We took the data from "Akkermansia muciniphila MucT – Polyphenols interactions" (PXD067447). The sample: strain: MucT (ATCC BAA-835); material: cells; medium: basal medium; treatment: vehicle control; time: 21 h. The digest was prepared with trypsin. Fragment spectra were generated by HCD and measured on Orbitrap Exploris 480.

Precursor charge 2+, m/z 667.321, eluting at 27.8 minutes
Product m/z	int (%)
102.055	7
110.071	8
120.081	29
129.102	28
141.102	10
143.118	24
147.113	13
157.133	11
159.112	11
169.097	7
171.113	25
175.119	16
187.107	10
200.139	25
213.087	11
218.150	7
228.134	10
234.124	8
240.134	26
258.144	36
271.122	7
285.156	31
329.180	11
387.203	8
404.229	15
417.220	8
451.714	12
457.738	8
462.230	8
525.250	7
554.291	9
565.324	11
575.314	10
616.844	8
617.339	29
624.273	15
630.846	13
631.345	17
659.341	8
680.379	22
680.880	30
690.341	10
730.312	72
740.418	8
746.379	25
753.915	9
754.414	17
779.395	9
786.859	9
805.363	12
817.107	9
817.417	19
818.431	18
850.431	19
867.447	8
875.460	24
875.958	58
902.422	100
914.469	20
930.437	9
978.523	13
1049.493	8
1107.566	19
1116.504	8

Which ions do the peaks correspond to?
175.12 is y1, 462.23 is y4, 575.31 is y5, 690.34 is y6, 805.36 is y7, 902.42 is y8, 451.71 is y8²⁺, 1049.49 is y9, 525.25 is y9²⁺, 171.11 is b2, 285.16 is b3, 143.12 is a2, 120.08 is immonium F

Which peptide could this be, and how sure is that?
LGNFPDDITADR 0.99
Probably mixed in: NIEKALENFEK/2 at m/z 667.85, with 147.11 is y1, 228.13 is b2, 779.40 is y6, 850.43 is y7, 978.52 is y8, 1107.57 is y9